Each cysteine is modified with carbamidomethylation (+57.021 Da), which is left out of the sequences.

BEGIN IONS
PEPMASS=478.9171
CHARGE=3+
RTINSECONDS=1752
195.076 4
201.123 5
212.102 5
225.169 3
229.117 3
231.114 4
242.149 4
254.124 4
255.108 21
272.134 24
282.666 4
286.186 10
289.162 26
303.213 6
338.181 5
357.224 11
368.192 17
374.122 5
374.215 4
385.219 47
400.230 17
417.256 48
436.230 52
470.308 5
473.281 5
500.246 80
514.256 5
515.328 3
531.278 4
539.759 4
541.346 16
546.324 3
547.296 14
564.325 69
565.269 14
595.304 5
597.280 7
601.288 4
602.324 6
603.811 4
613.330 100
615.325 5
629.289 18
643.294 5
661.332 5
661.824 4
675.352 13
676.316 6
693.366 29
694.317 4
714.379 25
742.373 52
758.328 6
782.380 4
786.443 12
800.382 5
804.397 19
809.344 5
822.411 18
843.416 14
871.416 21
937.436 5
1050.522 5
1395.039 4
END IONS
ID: LDRLDEEFNRK (almost certain)
Modified residues: none
Elemental formula: C61H99N19O21
Calculated monoisotopic mass: 1433.7263 Da
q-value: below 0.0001
Precursor neutral mass: 1433.729 Da
Matched peaks: 201.123 [a2], 229.117 [b2], 272.134 [int. DR], 282.666 [y4(2+)], 286.186 [y2-NH3], 303.213 [y2], 338.181 [y5-H2O(2+)], 357.224 [a3], 368.192 [b3-NH3], 374.122 [int. DEE], 385.219 [b3], 400.230 [y3-NH3], 417.256 [y3], 500.246 [int. DRLD], 547.296 [y4-NH3], 564.325 [y4], 595.304 [y9-NH3(2+)], 603.811 [y9(2+)], 613.330 [b5], 661.332 [y10(2+)], 675.352 [y5-H2O], 693.366 [y5], 714.379 [a6], 742.373 [b6], 804.397 [y6-H2O], 822.411 [y6], 843.416 [a7], 871.416 [b7], 937.436 [y7], 1050.522 [y8]

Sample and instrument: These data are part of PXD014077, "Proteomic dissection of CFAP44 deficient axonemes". The sample comes from Leishmania mexicana MHOM/GT/2001/U1103. Peptides were generated by digestion with trypsin. MS2 spectra: HCD, acquired on Q Exactive.